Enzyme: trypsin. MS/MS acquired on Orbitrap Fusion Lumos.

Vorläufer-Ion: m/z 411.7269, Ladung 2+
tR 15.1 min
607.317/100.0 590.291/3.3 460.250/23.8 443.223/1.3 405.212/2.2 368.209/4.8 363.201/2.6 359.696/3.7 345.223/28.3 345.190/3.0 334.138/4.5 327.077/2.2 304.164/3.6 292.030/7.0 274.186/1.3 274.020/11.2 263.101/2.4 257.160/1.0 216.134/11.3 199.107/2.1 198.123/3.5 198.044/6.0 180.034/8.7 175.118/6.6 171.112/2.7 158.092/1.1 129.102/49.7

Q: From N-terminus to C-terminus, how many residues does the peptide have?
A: Residue count: 7.

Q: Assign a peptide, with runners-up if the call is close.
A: SKFDAVR (confidence 0.99)

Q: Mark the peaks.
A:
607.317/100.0[y5] 590.291/3.3[y5-17] 460.250/23.8[y4] 443.223/1.3[y4-17] 405.212/2.2[?] 368.209/4.8[y6(2+)] 363.201/2.6[b3] 359.696/3.7[y6-17(2+)] 345.223/28.3[y3] 345.190/3.0[b3-18] 334.138/4.5[internal FDA] 327.077/2.2[?] 304.164/3.6[y5(2+)] 292.030/7.0[?] 274.186/1.3[y2] 274.020/11.2[?] 263.101/2.4[internal FD] 257.160/1.0[y2-17] 216.134/11.3[b2] 199.107/2.1[b2-17] 198.123/3.5[b2-18] 198.044/6.0[?] 180.034/8.7[?] 175.118/6.6[y1] 171.112/2.7[internal AV] 158.092/1.1[y1-17] 129.102/49.7[?]